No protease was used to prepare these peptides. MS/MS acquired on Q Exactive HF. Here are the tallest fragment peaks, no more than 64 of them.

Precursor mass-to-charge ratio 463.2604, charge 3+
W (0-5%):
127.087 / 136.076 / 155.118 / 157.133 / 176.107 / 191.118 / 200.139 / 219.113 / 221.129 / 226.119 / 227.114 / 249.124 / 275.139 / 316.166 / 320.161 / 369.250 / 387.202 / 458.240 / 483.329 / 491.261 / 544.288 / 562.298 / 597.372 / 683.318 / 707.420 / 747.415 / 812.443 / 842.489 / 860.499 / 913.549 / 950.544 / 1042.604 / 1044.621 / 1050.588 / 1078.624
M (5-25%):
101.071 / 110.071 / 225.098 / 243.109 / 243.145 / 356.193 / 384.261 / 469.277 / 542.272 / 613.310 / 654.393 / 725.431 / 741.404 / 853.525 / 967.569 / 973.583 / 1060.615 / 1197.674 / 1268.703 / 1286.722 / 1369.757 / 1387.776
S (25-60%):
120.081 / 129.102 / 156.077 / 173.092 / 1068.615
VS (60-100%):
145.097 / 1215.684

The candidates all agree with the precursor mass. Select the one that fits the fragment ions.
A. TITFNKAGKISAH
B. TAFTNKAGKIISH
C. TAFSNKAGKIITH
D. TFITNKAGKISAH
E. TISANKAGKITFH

B; TAFTNKAGKIISH.

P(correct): 99%
Ion assignments:
110.071,immonium H
120.081,immonium F
145.097,a2
156.077,y1
173.092,b2
191.118,AF-CO internal
200.139,KA internal
219.113,AF internal
221.129,FT-CO internal
225.098,y2-H2O
243.109,y2
243.145,NK internal
249.124,FT internal
320.161,b3
356.193,y3
387.202,b8-H2O++
469.277,y4
491.261,FTNK internal
597.372,y5
654.393,y6
707.420,y7-H2O
725.431,y7
853.525,y8
950.544,y9-NH3
967.569,y9
1068.615,y10
1197.674,y11-H2O
1215.684,y11
1268.703,y12-H2O
1286.722,y12
1387.776,p
Probably mixed in: LAKAPFAAH (2+), giving y2 227.114, b4 384.261, y5 542.272, y6 613.310, y7 741.404, y8 812.443